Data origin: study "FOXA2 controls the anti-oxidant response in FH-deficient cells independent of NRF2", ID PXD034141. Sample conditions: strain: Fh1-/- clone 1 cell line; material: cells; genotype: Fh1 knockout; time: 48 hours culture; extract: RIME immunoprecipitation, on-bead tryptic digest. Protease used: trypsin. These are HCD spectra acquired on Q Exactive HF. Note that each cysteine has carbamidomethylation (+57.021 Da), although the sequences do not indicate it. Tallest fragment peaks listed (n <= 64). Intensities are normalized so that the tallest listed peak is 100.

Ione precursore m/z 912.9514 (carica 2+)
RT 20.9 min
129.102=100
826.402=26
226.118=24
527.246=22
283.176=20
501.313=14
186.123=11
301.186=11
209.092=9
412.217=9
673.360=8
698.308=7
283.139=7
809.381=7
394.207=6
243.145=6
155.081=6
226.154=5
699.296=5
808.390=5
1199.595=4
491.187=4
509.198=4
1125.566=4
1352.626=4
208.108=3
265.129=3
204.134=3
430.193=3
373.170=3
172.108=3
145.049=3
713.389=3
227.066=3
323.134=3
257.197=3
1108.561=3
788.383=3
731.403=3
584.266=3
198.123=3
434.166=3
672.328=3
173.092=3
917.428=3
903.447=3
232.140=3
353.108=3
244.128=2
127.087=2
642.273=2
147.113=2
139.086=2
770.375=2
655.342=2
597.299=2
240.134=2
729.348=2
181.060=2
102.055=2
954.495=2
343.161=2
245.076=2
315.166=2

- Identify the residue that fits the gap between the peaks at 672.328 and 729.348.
  Between the peaks lies a gap of 57.020, matching glycine (G), for which the residue mass is 57.021.

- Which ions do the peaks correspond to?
  102.055  immonium E
129.102  y1-H2O+
147.113  y1+
186.123  y2-H2O+
198.123  a2+
204.134  y2+
208.108  b2-H2O+
209.092  b2-NH3+
226.118  b2+
265.129  b3-H2O+
283.139  b3+
283.176  y3-H2O+
301.186  y3+
412.217  y4-H2O+
584.266  y6-NH3+
672.328  y7+
729.348  y8+
954.495  y10+

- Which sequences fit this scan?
  QPGVMGFPGPKGANGEPGK [very likely, 85%]; QPGVMGFPGKPGANGEPGK [long shot, 15%]

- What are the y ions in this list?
  y1, y2, y3, y7, y8 and y10.